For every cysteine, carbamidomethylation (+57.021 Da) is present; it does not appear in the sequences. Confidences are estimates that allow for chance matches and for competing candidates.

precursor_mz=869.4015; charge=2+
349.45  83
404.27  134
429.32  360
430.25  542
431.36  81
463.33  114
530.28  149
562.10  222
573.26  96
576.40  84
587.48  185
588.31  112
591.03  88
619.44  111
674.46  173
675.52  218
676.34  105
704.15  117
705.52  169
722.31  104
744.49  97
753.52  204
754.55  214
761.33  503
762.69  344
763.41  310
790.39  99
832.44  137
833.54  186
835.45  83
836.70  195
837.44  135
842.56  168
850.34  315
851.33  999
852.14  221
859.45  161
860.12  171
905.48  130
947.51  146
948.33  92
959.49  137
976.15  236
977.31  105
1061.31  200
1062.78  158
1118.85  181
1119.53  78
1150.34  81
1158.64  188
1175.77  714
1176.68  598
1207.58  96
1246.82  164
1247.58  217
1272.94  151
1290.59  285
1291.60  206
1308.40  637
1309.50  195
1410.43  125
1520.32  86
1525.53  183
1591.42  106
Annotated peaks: y4+ 430.25; y4+ 13C 431.36; a4+ 463.33; b5+ 562.10; b6+ 619.44; y7+ 675.52; y16++ 763.41; b8+ 790.39; y9+ 833.54; b9+ 905.48; b10-NH3+ 959.49; y12+ 1119.53; b12+ 1150.34; b13+ 1207.58; y14+ 1247.58; b14-H2O+ 1290.59; b14+ 1308.40; b14+ 13C 1309.50; y15+ 1410.43; y16+ 1525.53
Peptide matches:
* IVDYAGGNDASSGTPN[+0.9840]AK (0.90)
Error: +1.8 ppm; Matched intensity: 30%; Cleavages seen: 11 of 17; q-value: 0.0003; Observed mass: 1736.788 Da; Order taken from the database: I1-V2, G7-N8, A10-S11, P15-K18

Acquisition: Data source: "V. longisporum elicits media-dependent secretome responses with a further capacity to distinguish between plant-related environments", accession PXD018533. The sample under study is from Verticillium longisporum. Experimental condition: strain: Vl43; material: culture supernatant (exoproteome); medium: simulated xylem medium; time: 4 days in test medium after 4 days pre-culture. The sample was digested using trypsin. Data were collected with CID fragmentation on LTQ Orbitrap Velos. Expect fragment mass errors of up to 0.5 m/z.